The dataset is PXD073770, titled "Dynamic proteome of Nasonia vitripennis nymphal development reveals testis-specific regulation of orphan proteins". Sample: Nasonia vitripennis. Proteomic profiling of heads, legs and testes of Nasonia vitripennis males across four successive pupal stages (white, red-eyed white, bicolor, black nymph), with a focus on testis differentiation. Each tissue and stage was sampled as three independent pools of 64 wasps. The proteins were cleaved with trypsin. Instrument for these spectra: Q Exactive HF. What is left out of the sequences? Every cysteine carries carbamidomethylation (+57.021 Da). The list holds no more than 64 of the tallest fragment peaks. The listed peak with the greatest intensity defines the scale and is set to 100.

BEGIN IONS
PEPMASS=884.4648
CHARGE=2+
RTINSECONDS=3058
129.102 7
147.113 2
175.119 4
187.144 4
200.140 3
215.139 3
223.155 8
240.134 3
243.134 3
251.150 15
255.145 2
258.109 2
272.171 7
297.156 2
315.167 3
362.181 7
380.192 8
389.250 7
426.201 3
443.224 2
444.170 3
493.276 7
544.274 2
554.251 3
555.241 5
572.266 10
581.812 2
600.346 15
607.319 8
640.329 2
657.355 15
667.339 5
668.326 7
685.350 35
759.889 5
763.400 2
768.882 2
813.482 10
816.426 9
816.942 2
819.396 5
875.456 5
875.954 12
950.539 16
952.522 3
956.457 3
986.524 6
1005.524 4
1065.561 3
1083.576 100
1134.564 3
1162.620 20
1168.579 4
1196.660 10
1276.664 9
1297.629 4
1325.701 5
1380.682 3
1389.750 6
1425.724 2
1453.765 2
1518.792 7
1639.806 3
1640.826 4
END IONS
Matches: {"KGEQEIPGLTDTNIPR": "very strong"}
PTMs: none | Calculated mass: 1766.9163 Da | Share of listed intensity explained: 60% | Bond coverage: 9 of 15 | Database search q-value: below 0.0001 | Protein match: 40S ribosomal protein S6 (100118087, A0A7M7G153) | Species: Nasonia vitripennis | Precursor neutral mass: 1766.915 Da | Order taken from the database: K1-E3, G8-L9, T10-D11, T12-I14
Matched peaks: 175.119 (y1); 187.144 (internal LT-CO); 215.139 (internal LT); 243.134 (internal EI); 255.145 (y2-NH3); 258.109 (internal EQ); 272.171 (y2); 297.156 (b3-H2O); 315.167 (b3); 426.201 (b4-NH3); 443.224 (b4); 444.170 (internal GEQE); 544.274 (a5); 554.251 (b5-H2O); 555.241 (b5-NH3); 572.266 (b5); 600.346 (y5); 657.355 (a6); 667.339 (b6-H2O); 668.326 (b6-NH3); 685.350 (b6); 816.426 (y7); 875.456 (precursor-H2O^2+); 875.954 (precursor-NH3^2+); 986.524 (y9); 1065.561 (y10-H2O); 1083.576 (y10); 1168.579 (b11); 1196.660 (y11); 1325.701 (y12); 1453.765 (y13)
Probable second peptide in the scan: HLEINPDHPVIDTLR (2+, m/z 884.97): 251.150 (b2); 380.192 (b3); 389.250 (y3); 493.276 (b4); 607.319 (b5); 813.482 (y7); 819.396 (b7); 950.539 (y8); 956.457 (b8); 1162.620 (y10); 1276.664 (y11); 1380.682 (b12); 1389.750 (y12); 1518.792 (y13)